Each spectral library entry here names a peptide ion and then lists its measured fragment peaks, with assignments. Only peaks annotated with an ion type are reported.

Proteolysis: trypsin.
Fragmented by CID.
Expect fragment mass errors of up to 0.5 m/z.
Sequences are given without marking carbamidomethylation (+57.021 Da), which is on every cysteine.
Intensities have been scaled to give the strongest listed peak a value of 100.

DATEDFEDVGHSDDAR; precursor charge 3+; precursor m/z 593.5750
187.0 / 8 b2
246.1 / 28 y2
399.0 / 9 b4-H2O
428.7 / 20 y8²⁺
486.2 / 8 y9²⁺
531.4 / 51 b10-H2O²⁺
532.1 / 45 b5
550.6 / 18 y10²⁺
624.2 / 21 y11²⁺
652.3 / 9 b12²⁺
681.7 / 49 y12²⁺
767.2 / 16 b14²⁺
797.2 / 100 y14²⁺
Conf.: secure, 99%